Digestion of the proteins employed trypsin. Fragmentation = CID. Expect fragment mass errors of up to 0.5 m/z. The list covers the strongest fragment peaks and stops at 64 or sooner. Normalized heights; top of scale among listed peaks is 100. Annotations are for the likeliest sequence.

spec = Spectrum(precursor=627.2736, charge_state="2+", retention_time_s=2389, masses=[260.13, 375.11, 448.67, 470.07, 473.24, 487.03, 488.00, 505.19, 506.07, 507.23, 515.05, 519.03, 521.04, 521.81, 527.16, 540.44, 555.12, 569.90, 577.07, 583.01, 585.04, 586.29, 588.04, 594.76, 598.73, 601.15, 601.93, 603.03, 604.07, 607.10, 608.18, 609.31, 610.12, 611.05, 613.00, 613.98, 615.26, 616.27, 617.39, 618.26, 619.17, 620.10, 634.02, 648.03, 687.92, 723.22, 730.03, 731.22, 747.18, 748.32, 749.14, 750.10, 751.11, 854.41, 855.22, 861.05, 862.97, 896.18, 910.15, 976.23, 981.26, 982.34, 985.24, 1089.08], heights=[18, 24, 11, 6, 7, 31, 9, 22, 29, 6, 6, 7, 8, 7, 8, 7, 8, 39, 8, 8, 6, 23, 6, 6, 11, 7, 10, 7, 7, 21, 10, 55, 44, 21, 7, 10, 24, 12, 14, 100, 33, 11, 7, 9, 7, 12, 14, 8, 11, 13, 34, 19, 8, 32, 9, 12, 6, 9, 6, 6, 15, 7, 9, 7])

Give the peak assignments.
y2 (260.13); y3 (375.11); y4 (506.07); y6 (749.14); y7 (896.18); y7²⁺ (448.67); b4 (505.19); b6 (748.32); b4-H2O (487.03); b6-H2O (730.03); b8-H2O (976.23); precursor-H2O²⁺ (618.26); b4-H2O+i (488.00); y4+i (507.23); y6+i (750.10)

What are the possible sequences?
EDLM[Oxidation]DQMDLK
ID confidence: firm
Not ruled out: nothing close

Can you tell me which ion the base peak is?
The ion observed at m/z 618.26 is precursor-H2O²⁺. It represents the whole peptide after loss of water.